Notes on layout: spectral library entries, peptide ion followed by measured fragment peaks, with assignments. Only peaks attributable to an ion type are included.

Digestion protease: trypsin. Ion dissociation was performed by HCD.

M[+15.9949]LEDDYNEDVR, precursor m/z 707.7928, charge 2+
136.076 206 imm. Y
158.092 108 y1-NH3+
175.119 476 y1+
197.129 158 b2-CH4SO+
233.132 999 a2+
261.127 268 b2+
274.187 835 y2+
326.170 136 b3-CH4SO+
390.169 125 b3+
632.299 96 y5+
795.356 306 y6+
910.391 269 y7+
1025.407 430 y8+
1136.448 117 y9-H2O+
1154.459 281 y9+
Est. probability: 0.99

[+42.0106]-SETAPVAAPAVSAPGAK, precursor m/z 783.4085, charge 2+
129.102 62 y1-H2O+
130.050 278 b1+
169.097 70 int. AP
169.134 212 int. PV-CO
197.129 202 int. PV
241.082 304 b2-H2O+
259.091 93 b2+
268.165 320 int. APV
339.203 203 int. APVA
342.130 999 b3-H2O+
360.140 156 b3+
372.224 426 y4+
413.168 289 b4-H2O+
426.239 91 y5-NH3+
431.182 70 b4+
443.262 75 y5+
530.294 135 y6+
797.452 371 y9+
868.490 112 y10+
939.527 134 y11+
1135.648 300 y13+
Est. probability: 0.99